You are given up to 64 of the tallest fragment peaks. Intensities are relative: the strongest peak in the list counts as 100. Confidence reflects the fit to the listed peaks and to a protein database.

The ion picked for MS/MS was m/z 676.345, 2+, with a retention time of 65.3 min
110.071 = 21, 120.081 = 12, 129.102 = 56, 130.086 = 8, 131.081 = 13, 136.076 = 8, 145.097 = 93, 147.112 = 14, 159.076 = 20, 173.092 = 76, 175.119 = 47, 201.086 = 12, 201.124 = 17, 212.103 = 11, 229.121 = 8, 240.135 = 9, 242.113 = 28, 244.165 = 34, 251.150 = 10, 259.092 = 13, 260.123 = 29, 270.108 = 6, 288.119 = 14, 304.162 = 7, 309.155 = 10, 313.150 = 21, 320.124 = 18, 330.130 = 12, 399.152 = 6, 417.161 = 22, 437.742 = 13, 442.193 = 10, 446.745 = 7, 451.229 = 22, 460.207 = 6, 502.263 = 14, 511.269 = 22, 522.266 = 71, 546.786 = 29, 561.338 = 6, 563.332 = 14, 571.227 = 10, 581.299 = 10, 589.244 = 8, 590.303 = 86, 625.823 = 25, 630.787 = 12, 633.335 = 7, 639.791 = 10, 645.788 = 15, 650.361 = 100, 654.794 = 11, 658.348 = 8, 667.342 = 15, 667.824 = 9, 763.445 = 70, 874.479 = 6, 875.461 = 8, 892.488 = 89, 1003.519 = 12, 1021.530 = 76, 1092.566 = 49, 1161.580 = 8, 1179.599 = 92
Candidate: TASAEEIKAFER
Confidence: very high
Not ruled out: none
Calculated monoisotopic mass: 1350.6779 Da
Cleavages seen: 11 of 11
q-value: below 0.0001
Protein: Phospholipase A-2-activating protein (Plaa, P27612)
Position in protein: 304-315
Taxon: Mus musculus
Residues whose order the peaks leave open: none
Labelled peaks: 120.08 Imm-F, 131.08 int. AS-CO, 145.10 a(2), 159.08 int. AS, 173.09 b(2), 175.12 y(1), 201.09 int. AE, 242.11 b(3)-H2O, 259.09 int. EE, 260.12 b(3), 270.11 int. SAE-H2O, 288.12 int. SAE, 304.16 y(2), 313.15 b(4)-H2O, 330.13 int. AEE, 417.16 int. SAEE, 437.74 y(7)-H2O 2+, 442.19 b(5)-H2O, 446.75 y(7) 2+, 451.23 y(3), 460.21 b(5), 502.26 y(8)-H2O 2+, 511.27 y(8) 2+, 522.27 y(4), 546.79 y(9) 2+, 581.30 y(10)-H2O 2+, 589.24 b(6), 590.30 y(10) 2+, 625.82 y(11) 2+, 633.34 y(5)-NH3, 650.36 y(5), 667.34 precursor-H2O 2+, 763.45 y(6), 874.48 y(7)-H2O, 875.46 y(7)-NH3, 892.49 y(7), 1003.52 y(8)-H2O, 1021.53 y(8), 1092.57 y(9), 1161.58 y(10)-H2O, 1179.60 y(10)

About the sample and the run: Sample: Mus musculus. Digestion: trypsin. Fragmentation: HCD; instrument: Orbitrap Exploris 480.